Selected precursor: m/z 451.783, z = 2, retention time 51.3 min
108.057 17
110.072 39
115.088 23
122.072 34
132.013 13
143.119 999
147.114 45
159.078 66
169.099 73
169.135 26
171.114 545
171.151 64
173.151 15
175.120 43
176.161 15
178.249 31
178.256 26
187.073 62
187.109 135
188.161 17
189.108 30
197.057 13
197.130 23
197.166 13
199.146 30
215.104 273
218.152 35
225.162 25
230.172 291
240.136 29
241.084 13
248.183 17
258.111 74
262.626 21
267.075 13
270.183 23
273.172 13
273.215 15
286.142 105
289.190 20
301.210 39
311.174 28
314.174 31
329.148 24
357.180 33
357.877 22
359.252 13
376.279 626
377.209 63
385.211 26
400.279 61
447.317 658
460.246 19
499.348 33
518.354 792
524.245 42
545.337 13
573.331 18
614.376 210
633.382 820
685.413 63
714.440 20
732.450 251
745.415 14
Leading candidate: AVVDAAK(tmt)
Match probability: 0.95
PTMs: a TMT 6/10/11-plex tag on K7
Chemical formula: C37[13C]4H72N9[15N]O12
Calculated mass: 901.5436 Da
Intensity explained: 82%
Bond coverage: 5 of 6
Protein: Uncharacterized protein (Dhaf_3720, B8FRH6)
Neutral mass: 901.551 Da
Residues whose order the peaks leave open: A1-V2
Ion assignments: 143.119 -> a2; 633.382 -> y4; 518.354 -> y3; 447.317 -> y2; 376.279 -> y1; 171.114 -> b2; 230.172 -> tag ion; 215.104 -> internal VD; 732.450 -> y5; 187.109 -> internal VD-CO; 286.142 -> internal VDA; 258.111 -> internal DAA; 159.078 -> internal DA-CO; 171.151 -> internal VV-CO; 187.073 -> internal DA; 357.180 -> internal VDAA; 314.174 -> internal VVD; 199.146 -> internal VV; 385.211 -> b4; 270.183 -> b3; 714.440 -> y5-H2O; 359.252 -> y1-NH3

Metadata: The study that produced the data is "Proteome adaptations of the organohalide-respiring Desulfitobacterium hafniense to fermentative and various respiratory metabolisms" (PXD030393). The sample was sourced from Desulfitobacterium hafniense DCB-2. Sample details: strain: DCB-2; material: cells; extract: OFF-Gel peptide fraction; fraction: 04. Enzymatic digestion was performed using trypsin. Precursors were fragmented using HCD; instrument: Orbitrap Fusion Lumos.